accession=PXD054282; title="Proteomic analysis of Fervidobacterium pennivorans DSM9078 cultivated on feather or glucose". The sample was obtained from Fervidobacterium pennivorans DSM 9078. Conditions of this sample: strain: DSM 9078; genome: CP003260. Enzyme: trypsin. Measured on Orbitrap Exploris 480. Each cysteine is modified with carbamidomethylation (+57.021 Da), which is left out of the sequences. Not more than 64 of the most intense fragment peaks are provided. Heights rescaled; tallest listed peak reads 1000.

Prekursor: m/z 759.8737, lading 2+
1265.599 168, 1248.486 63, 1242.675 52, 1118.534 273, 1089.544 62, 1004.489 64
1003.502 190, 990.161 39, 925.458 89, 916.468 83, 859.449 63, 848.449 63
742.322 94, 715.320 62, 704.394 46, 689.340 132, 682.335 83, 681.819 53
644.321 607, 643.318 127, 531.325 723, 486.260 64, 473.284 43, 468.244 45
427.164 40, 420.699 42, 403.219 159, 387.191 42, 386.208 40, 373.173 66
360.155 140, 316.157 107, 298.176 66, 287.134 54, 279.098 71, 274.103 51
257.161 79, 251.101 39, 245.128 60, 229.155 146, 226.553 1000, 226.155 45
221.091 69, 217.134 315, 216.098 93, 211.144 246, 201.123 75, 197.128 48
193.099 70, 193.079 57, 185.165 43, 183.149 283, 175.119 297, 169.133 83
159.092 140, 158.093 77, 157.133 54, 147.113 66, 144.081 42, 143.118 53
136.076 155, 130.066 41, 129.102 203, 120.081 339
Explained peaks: 175.119 [y1 +R], 689.340 [y5], 859.449 [y7 +VA], 916.468 [y8 +G], 1003.502 [y9 +S], 1118.534 [y10 +D], 1265.599 [y11 +F], 681.819 [y12++ +P], 158.093 [y1-NH3], 129.102 [a2], 226.155 [a3], 360.155 [int PFD], 120.081 [imm. F], 136.076 [imm. Y]
Sequence: GVPFDSGVAGFFYR - 0.99
Mods: none
Calculated monoisotopic mass: 1517.7303 Da
Mass error: +1.7 ppm
Explained intensity: 26%
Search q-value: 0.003
Species: Fervidobacterium pennivorans
Neutral mass: 1517.733 Da